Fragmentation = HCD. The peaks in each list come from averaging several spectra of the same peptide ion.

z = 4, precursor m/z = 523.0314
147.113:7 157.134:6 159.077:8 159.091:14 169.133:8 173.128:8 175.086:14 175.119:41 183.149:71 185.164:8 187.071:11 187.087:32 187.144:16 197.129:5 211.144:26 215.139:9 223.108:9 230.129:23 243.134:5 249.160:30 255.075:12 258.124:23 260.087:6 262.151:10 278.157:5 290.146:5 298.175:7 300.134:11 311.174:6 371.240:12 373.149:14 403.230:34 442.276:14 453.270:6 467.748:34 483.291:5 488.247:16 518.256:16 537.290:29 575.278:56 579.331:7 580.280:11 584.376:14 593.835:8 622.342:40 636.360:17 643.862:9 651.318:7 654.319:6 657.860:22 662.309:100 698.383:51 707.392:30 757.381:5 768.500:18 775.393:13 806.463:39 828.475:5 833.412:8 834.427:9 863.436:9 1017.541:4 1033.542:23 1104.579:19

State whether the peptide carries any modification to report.
No modification to report.

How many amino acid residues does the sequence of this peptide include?
A total of 21 residues.

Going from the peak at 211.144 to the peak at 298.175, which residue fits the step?
A gap of 87.031 fits serine (S), residue mass 87.032.

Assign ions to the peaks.
175.12	y1+ +R
290.15	y2+ +D
403.23	y3+ +L
518.26	y4+ +D
575.28	y5+ +G
662.31	y6+ +S
775.39	y7+ +L
211.14	b2+ +PI
298.18	b3+ +S
483.29	b5+ +GK
537.29	b11++
593.84	b12++ +L
622.34	b13++ +G
657.86	b14++ +A
757.38	y7-H2O+
183.15	a2+
159.08	int. AD-CO
187.07	int. AD
260.09	int. SGD

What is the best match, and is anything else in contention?
PISGKPHAVADLGALSGDLDR, 0.99

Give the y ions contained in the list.
y1, y2, y3, y4, y5, y6 and y7.

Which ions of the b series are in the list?
b2, b3, b5, b11, b12, b13 and b14.

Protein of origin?
Probable acyltransferase FabY (fabY, P0ADQ2), residues 261 to 281.

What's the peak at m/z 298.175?
mz=298.175; ion=b3+; description=the first 3 residues (PIS), charge 1+